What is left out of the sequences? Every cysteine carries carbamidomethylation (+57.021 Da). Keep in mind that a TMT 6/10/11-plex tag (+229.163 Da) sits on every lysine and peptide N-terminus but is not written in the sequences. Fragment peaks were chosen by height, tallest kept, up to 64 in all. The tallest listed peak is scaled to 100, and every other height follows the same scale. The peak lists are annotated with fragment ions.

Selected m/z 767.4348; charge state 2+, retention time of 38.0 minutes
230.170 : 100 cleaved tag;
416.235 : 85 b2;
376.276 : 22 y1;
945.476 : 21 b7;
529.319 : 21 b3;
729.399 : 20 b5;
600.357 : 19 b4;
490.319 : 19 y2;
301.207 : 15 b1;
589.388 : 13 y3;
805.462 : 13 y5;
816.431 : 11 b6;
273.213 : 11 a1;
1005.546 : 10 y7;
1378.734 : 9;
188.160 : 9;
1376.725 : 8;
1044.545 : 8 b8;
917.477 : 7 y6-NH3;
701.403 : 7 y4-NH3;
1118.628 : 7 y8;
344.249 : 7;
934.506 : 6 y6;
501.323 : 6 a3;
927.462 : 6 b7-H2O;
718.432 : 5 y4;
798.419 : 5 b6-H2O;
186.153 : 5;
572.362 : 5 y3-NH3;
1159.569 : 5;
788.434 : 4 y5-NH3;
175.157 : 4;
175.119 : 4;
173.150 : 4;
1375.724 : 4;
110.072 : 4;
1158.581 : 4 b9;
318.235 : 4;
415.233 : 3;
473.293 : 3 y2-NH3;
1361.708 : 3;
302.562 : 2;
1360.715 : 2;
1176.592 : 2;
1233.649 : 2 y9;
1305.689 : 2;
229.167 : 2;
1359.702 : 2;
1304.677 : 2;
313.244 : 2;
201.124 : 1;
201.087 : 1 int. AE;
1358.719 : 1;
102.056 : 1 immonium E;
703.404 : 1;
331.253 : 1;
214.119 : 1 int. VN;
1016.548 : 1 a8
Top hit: ADIAESQ[+0.9840]VNK, firm
Modifications: deamidation on Q7
Precursor error: +6.4 ppm
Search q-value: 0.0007
Neutral mass: 1532.855 Da
Residues whose order the peaks leave open: none

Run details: The analysed material came from Mus musculus. Conditions of this sample: material: skeletal muscle. The sample was digested using trypsin. For these measurements the instrument was Q Exactive HF.